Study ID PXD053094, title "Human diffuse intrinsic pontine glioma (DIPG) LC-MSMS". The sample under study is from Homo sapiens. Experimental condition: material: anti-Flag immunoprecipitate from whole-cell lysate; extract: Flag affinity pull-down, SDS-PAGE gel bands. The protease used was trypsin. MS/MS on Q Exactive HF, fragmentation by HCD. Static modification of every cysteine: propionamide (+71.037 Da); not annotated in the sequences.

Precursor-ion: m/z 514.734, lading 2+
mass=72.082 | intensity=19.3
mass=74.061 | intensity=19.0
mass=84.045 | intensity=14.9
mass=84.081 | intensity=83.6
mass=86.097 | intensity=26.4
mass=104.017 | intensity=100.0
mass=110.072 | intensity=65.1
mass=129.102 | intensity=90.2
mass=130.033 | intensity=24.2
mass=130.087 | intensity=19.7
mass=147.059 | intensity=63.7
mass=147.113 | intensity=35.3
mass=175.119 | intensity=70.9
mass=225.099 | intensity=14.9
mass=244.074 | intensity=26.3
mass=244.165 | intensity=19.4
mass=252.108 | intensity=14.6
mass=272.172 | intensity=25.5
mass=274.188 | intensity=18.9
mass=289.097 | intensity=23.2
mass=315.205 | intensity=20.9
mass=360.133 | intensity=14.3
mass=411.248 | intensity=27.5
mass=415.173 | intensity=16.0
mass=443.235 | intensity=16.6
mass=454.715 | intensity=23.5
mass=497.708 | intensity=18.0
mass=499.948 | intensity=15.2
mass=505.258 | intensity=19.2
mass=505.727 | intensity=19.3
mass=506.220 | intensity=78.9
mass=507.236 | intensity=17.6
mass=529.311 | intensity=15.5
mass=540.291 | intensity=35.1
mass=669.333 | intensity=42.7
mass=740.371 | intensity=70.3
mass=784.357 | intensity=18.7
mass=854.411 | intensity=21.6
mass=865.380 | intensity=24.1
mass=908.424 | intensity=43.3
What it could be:
* CNAEEHVR [secure]
Mods: only the fixed ones; Formula: C40H65N15O15S; Share of listed intensity explained: 44%; Bond coverage: 7 of 7; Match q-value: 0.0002; Source protein: Lysosome-associated membrane glycoprotein 1 (LAMP1, P11279); Location: 338-345; Precursor neutral mass: 1027.453 Da; Order not shown by the fragments: none
Identified fragments: y1 = 175.12, y2 = 274.19, y3 = 411.25, y4 = 540.29, y5 = 669.33, y6 = 740.37, y7 = 854.41, b2 = 289.10, b3 = 360.13, a1 = 147.06, p-H2O²⁺ = 505.73, p-NH3²⁺ = 506.22, immonium V = 72.08, immonium E-H2O = 84.05, immonium H = 110.07